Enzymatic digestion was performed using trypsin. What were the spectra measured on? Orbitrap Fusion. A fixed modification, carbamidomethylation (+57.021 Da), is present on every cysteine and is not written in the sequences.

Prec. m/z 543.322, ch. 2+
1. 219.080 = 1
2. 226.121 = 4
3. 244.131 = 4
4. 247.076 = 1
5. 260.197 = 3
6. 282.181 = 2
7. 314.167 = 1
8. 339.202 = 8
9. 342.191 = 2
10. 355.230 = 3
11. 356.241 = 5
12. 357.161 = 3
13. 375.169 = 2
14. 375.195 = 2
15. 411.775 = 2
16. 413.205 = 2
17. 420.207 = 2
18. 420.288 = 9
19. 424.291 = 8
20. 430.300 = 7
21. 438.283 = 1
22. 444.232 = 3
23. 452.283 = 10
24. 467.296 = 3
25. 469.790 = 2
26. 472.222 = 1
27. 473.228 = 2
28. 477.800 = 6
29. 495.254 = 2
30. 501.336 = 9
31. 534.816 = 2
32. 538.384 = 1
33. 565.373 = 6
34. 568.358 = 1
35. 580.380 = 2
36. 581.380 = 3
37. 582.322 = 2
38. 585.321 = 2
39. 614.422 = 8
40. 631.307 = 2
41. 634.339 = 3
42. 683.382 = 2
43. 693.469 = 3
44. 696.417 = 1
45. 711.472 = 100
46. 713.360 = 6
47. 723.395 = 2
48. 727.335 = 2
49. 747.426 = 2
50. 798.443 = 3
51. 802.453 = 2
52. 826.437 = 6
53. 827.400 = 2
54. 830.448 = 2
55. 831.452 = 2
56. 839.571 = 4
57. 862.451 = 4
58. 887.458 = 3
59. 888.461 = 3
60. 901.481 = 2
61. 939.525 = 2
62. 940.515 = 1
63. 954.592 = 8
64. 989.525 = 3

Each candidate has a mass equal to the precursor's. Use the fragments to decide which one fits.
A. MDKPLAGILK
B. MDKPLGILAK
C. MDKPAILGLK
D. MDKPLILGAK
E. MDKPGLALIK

A - MDKPLAGILK. Ion types: b and y; matched: 16 for A, 12 for B, 14 for C, 12 for D and 14 for E.

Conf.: very strong
Fragment matches:
- 260.20: y2 +LK
- 430.30: y4 +GI
- 501.34: y5 +A
- 614.42: y6 +L
- 711.47: y7 +P
- 356.24: y7²⁺
- 839.57: y8 +K
- 420.29: y8²⁺
- 954.59: y9 +D
- 477.80: y9²⁺
- 247.08: b2 +MD
- 375.17: b3 +K
- 472.22: b4 +P
- 713.36: b7 +LAG
- 826.44: b8 +I
- 939.53: b9 +L
- 411.78: y8-NH3²⁺
- 357.16: b3-H2O
- 219.08: a2
- 534.82: precursor-NH3²⁺
- 282.18: int(PLA)
- 339.20: int(PLAG)
- 355.23: int(LAGI)
- 452.28: int(PLAGI)